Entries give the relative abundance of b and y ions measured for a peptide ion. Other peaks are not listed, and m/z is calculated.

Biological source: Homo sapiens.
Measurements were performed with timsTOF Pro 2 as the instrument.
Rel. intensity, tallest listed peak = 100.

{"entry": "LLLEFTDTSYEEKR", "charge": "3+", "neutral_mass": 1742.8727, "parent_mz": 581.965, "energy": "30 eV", "mz": [362.685,432.257,456.725,561.299,564.762,702.818,724.362,759.360,811.394,815.902,912.442,1020.525,1027.469,1128.517,1275.585], "h": [27,28,56,27,42,63,45,100,27,30,23,31,22,20,22], "annotation": ["y_5²⁺","y_3","y_7²⁺","y_4","y_9²⁺","y_11²⁺","y_5","y_12²⁺","y_6","y_13²⁺","y_7","b_9","y_8","y_9","y_10"]}

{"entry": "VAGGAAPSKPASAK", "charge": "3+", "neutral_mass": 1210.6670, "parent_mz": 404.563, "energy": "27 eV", "mz": [473.272,688.399,785.452,856.489,927.526,984.547], "h": [98,100,65,91,89,39], "annotation": ["y_5","y_7","y_8","y_9","y_10","y_11"]}

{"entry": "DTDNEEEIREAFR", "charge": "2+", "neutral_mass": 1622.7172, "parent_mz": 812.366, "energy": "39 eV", "mz": [393.224,704.237,791.452,920.495,1231.507], "h": [100,97,71,79,91], "annotation": ["y_3","b_6","y_6","y_7","b_10"]}

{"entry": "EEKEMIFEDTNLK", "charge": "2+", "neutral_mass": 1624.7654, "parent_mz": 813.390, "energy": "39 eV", "mz": [374.240,475.287,516.230,590.314,719.357,979.509,1110.550], "h": [60,100,63,45,82,16,56], "annotation": ["y_3","y_4","b_4","y_5","y_6","y_8","y_9"]}

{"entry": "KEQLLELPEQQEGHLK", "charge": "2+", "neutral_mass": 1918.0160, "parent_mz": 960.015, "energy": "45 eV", "mz": [499.287,612.372,741.414,854.498,1065.532,1178.616,1307.659], "h": [70,45,59,47,100,33,42], "annotation": ["b_4","b_5","b_6","b_7","y_9","y_10","y_11"]}

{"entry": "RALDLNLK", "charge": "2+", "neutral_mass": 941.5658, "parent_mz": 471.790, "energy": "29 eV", "mz": [260.197,341.230,456.257,487.324,569.341,683.383,715.435,786.472,796.468], "h": [22,37,100,36,56,32,39,8,46], "annotation": ["y_2","b_3","b_4","y_4","b_5","b_6","y_6","y_7","b_7"]}

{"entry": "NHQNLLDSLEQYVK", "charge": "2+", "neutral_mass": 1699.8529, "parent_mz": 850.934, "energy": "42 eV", "mz": [252.109,380.168,409.245,494.211,537.303,607.295,666.346,720.379,779.430,835.406,866.462,981.489,1094.573,1164.564,1207.657,1292.623,1321.700,1449.758,1455.686,1554.755], "h": [54,36,50,75,68,100,28,63,82,47,33,28,38,4,38,37,48,42,18,30], "annotation": ["b_2","b_3","y_3","b_4","y_4","b_5","y_5","b_6","y_6","b_7","y_7","y_8","y_9","b_10","y_10","b_11","y_11","y_12","b_12","b_13"]}

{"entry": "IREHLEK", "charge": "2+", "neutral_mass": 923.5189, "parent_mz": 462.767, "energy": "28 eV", "mz": [276.155,389.239,399.235,526.298,536.294,649.378,655.341,778.421,811.442], "h": [11,50,58,46,66,61,63,69,100], "annotation": ["y_2","y_3","b_3","y_4","b_4","b_5","y_5","b_6","y_6"]}

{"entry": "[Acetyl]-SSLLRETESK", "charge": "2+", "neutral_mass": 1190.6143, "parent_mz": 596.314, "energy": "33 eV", "mz": [217.082,330.166,443.250,749.379,862.463,975.547,1045.516], "h": [22,17,15,100,55,12,13], "annotation": ["b_2","b_3","b_4","y_6","y_7","y_8","b_9"]}

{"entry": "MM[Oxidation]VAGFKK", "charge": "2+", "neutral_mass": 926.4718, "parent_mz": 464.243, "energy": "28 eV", "mz": [279.083,378.152,422.276,479.298,550.335,649.403,653.279,796.439], "h": [71,47,100,64,38,68,78,66], "annotation": ["b_2","b_3","y_3","y_4","y_5","y_6","b_6","y_7"]}

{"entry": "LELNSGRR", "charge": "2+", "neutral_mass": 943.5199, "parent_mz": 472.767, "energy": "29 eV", "mz": [356.218,388.242,475.274,589.316,614.314,702.401,770.416,831.443], "h": [47,72,100,70,90,78,81,74], "annotation": ["b_3","y_3","y_4","y_5","b_6","y_6","b_7","y_7"]}